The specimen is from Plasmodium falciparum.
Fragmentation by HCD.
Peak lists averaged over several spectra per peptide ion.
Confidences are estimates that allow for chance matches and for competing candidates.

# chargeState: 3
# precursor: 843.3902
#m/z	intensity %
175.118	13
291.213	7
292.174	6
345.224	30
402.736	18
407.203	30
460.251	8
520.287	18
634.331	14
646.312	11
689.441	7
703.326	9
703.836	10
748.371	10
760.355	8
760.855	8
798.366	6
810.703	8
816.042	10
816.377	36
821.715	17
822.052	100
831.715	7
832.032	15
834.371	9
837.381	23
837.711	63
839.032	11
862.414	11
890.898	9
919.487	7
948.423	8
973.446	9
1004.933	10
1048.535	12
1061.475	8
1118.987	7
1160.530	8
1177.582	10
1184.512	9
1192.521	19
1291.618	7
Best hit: [iTRAQ4plex]-FDINNNM[Oxidation]NNNEEDDIK[iTRAQ4plex]ER 99%
PTMs: an iTRAQ 4-plex tag on the N-terminus, oxidation on M7 and an iTRAQ 4-plex tag on K16
Elemental formula: C97[13C]6H162N30[15N]2O40S
Matched intensity: 72%
Order taken from the database: I15-E17
Ions assigned:
  175.118 y1+
  292.174 b1+
  345.224 y4++
  402.736 y5++
  407.203 b2+
  460.251 y6++
  520.287 b3+
  634.331 b4+
  646.312 y9++
  689.441 y4+
  703.326 y10++
  703.836 y10++ isotope
  748.371 b5+
  760.355 y11++
  760.855 y11++ isotope
  822.052 precursor-CH4SO+++
  837.381 precursor-H2O+++
  837.711 precursor-NH3+++
  862.414 b6+
  890.898 y13++
  919.487 y6+
  1004.933 y15++
  1048.535 y7+
  1061.475 y16++
  1118.987 y17++
  1177.582 y8+
  1291.618 y9+